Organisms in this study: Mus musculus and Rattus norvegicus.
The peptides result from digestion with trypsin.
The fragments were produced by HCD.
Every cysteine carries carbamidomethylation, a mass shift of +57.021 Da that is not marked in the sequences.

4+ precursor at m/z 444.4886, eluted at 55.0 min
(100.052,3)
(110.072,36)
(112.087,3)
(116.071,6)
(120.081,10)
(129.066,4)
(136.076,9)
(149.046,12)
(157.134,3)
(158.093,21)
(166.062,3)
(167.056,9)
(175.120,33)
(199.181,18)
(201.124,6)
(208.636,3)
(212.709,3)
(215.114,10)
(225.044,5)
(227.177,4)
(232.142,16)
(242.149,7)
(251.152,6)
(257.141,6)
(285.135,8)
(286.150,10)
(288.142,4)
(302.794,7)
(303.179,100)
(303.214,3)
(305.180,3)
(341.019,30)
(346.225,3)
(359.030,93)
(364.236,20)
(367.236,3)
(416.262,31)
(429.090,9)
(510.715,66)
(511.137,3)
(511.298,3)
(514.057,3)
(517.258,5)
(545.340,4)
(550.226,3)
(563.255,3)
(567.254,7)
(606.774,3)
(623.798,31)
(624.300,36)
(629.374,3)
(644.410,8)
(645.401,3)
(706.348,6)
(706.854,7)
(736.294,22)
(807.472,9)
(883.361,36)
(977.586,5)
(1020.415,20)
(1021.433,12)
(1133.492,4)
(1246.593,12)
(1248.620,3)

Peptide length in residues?
15 amino acid residues.

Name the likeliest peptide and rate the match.
LIHFGERDYDILAGR
How sure: 0.99
Also possible: none close

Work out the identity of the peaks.
110.072 is imm H, 112.087 is imm R-NH3, 120.081 is imm F, 129.066 is AG internal, 136.076 is imm Y, 158.093 is y1-NH3, 175.120 is y1, 199.181 is a2, 208.636 is y4^2+, 215.114 is y2-NH3, 227.177 is b2, 232.142 is y2, 242.149 is LAG internal, 251.152 is IH internal, 257.141 is HF-CO internal, 285.135 is HF internal, 286.150 is y3-NH3, 303.179 is y3, 346.225 is b3-H2O, 364.236 is b3, 416.262 is y4, 550.226 is RDYD internal, 623.798 is b10^2+, 624.300 is b10^2+ iso1, 706.348 is y12^2+, 706.854 is y12^2+ iso1, 1246.593 is b10

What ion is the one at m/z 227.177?
m/z 227.177 is assigned as b2, that is, the first 2 residues (LI), charge 1+.

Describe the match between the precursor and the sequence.
The mass error is +5.1 ppm, as the calculated m/z is 444.4863.